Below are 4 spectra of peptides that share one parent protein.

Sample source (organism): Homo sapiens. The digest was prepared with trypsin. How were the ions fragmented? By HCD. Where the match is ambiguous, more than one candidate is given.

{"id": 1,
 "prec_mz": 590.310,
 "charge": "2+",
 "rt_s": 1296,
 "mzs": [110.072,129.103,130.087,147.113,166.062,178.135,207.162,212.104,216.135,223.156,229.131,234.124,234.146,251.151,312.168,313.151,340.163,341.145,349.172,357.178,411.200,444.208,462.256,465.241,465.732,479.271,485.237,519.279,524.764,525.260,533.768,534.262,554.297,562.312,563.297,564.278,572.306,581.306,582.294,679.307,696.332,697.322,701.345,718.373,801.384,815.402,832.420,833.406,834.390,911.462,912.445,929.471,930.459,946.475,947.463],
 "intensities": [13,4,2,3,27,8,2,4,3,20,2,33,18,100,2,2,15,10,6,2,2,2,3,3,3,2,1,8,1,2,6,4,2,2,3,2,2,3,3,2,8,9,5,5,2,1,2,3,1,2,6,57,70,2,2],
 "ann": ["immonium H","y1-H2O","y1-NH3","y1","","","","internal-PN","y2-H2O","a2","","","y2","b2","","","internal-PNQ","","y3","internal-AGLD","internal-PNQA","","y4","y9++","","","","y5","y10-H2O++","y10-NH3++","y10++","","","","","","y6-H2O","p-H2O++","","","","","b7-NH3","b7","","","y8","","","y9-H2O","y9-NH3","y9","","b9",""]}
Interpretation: LHPNQAGLDSK
Estimated confidence: 0.99

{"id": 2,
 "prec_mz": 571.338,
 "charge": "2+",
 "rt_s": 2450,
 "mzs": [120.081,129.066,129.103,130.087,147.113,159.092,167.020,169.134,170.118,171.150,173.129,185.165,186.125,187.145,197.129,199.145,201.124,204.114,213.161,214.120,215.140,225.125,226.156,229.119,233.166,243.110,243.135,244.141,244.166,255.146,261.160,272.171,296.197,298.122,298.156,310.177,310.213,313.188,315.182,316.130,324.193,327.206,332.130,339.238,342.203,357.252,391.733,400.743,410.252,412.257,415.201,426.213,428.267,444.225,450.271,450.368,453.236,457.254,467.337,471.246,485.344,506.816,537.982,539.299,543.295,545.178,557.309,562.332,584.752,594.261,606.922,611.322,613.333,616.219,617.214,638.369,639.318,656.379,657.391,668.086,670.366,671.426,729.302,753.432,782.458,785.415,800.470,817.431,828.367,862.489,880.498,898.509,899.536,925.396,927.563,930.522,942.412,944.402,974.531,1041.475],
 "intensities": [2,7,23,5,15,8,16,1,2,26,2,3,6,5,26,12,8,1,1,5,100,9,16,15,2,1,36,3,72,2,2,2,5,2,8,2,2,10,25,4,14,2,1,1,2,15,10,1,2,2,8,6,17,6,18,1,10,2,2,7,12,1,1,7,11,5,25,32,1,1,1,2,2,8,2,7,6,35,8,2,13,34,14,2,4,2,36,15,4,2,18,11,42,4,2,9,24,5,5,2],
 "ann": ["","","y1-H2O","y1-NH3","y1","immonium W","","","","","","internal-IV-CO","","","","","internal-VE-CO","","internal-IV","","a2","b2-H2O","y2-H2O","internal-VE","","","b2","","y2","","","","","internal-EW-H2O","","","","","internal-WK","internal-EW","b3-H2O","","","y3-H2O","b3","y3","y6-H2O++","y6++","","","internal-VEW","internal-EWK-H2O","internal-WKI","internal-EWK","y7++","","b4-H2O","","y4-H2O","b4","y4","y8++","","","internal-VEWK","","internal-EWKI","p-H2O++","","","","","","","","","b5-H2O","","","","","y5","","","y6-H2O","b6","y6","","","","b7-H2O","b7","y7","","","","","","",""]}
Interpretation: EIVEWKIPK
Estimated confidence: 0.99

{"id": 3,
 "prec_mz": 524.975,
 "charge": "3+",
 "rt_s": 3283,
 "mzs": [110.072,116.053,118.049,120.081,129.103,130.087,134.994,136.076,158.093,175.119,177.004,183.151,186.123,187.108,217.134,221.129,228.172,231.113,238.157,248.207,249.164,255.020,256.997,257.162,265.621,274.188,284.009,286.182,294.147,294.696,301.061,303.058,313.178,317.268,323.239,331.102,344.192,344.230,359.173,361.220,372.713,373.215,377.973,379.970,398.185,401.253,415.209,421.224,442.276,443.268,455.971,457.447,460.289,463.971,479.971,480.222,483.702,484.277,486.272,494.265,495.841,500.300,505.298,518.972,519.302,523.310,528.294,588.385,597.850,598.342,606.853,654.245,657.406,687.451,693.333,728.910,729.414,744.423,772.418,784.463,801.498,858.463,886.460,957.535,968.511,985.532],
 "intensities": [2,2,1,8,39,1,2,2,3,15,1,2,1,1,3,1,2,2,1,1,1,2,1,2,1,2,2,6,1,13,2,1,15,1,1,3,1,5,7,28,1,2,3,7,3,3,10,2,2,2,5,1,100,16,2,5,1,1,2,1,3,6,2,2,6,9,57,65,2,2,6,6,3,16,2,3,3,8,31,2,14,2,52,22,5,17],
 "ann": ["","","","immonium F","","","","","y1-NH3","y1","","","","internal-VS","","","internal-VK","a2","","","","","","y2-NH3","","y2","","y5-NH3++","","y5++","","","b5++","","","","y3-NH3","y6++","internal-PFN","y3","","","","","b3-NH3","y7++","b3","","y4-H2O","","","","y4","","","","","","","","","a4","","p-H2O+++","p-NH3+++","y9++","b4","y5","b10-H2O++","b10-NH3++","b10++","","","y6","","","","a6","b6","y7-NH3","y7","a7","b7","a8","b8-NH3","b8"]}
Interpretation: [Gln->pyro-Glu]-QFRLPFNVKVSVR
Estimated confidence: 0.99

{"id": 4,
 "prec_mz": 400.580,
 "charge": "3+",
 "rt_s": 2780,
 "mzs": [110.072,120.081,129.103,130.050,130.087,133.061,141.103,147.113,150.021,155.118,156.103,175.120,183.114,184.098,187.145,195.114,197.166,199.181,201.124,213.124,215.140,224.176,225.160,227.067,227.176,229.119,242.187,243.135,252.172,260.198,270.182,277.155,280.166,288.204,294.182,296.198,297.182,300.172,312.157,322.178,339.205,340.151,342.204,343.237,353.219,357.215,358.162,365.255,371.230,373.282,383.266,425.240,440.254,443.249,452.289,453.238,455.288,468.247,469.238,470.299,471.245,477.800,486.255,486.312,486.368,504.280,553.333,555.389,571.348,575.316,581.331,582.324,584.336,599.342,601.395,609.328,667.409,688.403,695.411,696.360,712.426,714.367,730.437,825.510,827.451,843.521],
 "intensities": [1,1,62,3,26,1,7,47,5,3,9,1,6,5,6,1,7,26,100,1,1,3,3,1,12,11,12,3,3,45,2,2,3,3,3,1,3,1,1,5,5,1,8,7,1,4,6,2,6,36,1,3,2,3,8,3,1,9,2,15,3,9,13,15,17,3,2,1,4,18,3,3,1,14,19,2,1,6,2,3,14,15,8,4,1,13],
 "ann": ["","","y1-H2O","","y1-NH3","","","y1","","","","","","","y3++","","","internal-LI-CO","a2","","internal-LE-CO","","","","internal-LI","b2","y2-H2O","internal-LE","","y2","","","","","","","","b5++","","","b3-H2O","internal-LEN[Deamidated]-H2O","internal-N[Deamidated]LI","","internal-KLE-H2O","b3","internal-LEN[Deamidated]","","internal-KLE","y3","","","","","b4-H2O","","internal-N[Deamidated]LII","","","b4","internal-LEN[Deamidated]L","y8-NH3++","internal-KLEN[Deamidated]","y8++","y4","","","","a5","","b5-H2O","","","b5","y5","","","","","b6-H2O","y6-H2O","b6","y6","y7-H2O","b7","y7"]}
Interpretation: DIKLEN[Deamidated]LIIK
Estimated confidence: 0.99

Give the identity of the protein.
Protein THEMIS (THEMIS, Q8N1K5).

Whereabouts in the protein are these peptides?
DIKLENLIIK (122-131), EIVEWKIPK (186-194), QFRLPFNVKVSVR (452-464), LHPNQAGLDSK (596-606).

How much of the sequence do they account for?
The sequence coverage is 43 of 641 residues, equal to 7%.